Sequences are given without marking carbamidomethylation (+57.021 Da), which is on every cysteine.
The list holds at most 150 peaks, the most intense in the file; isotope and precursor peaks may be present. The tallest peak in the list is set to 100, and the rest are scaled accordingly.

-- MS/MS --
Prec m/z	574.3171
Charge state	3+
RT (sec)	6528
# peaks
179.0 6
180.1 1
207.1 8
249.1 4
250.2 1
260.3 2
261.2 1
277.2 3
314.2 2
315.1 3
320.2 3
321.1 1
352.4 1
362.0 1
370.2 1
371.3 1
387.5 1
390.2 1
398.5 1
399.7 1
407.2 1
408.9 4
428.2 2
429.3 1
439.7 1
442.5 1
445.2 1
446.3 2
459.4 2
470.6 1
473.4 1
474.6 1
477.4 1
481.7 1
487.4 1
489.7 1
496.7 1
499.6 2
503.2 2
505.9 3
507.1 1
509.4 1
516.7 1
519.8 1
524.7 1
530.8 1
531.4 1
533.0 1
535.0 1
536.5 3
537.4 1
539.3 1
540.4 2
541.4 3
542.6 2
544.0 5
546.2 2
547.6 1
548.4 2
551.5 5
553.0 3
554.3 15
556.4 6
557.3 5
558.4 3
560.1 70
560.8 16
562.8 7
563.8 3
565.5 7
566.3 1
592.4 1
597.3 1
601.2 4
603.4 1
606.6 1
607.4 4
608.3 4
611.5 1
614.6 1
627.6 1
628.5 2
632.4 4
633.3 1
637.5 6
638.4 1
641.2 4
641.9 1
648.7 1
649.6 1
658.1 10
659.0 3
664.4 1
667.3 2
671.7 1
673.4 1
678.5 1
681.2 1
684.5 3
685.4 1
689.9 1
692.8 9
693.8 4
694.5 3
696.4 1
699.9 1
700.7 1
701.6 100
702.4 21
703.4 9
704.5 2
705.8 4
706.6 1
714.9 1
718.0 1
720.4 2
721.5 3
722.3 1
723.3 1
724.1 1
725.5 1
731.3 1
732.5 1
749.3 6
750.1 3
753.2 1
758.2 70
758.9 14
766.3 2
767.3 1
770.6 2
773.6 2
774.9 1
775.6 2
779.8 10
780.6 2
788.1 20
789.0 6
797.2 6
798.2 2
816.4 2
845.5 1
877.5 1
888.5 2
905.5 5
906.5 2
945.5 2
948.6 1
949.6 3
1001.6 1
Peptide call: [Carbamyl]-YLSNVRELASRLEK [very likely, 85%]
Mods: carbamylation on the N-terminus
Calculated monoisotopic mass: 1719.9268 Da
Bond coverage: 6 of 13
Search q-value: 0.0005
Assignments: 632.4 (y5), 408.9 (y7^2+), 551.5 (y9^2+), 701.6 (y12^2+), 758.2 (y13^2+), 207.1 (b1), 320.2 (b2), 905.5 (b7), 788.1 (b13^2+), 779.8 (b13-NH3^2+), 179.0 (a1), 658.1 (y11^2+ or b11-H2O^2+), 692.8 (y12-H2O^2+ or y12-NH3^2+), 633.3 (y5 iso1), 906.5 (b7 iso1)

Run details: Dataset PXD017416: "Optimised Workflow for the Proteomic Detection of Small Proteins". The sample is from Bacillus subtilis subsp. subtilis str. 168. Recorded for this sample: strain: 168 trp+; material: cells; extract: Lys-C digest; method: LTQ Orbitrap Elite, CID. Fragmentation was done with CID. The fragment scans are low resolution (about ±0.5 m/z).